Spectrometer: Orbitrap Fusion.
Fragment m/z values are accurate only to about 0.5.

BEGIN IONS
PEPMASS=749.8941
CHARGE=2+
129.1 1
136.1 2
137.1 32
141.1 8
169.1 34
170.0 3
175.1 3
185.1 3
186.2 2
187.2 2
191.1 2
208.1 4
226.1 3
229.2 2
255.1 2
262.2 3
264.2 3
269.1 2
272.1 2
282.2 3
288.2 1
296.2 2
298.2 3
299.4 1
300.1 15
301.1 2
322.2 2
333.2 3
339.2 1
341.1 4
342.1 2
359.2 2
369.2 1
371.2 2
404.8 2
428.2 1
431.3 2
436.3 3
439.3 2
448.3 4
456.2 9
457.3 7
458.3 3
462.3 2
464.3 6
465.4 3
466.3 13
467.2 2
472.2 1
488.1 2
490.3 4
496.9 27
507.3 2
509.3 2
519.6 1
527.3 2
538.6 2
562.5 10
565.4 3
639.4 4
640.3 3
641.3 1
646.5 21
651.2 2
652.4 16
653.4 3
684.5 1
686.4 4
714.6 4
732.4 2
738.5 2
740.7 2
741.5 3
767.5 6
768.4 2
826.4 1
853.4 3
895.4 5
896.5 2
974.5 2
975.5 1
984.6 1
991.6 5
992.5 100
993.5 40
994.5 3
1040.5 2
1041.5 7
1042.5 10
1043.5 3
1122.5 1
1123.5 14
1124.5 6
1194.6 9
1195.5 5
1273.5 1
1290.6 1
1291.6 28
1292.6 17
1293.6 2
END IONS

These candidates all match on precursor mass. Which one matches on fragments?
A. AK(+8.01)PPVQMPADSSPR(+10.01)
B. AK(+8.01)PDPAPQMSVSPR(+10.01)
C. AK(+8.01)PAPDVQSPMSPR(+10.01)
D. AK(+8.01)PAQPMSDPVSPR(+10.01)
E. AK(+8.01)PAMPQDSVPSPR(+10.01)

Candidate E. Matched b and y ions by option: 12 for A, 11 for B, 13 for C, 13 for D and 20 for E.

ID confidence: 0.99
Annotated peaks:
992.5,y9
993.5,y9 isotope
1291.6,y12
496.9,y9++
646.5,y12++
1292.6,y12 isotope
652.4,y6
1123.5,y10
466.3,y4
562.5,y10++
1194.6,y11
767.5,y7
1124.5,y10 isotope
895.4,y8
1195.5,y11 isotope
208.1,b2
490.3,b5-NH3
282.2,y2
185.1,y1
565.4,y5
653.4,y6 isotope
264.2,y2-H2O
974.5,y9-H2O
507.3,b5
896.5,y8 isotope
467.2,y4 isotope
768.4,y7 isotope
369.2,y3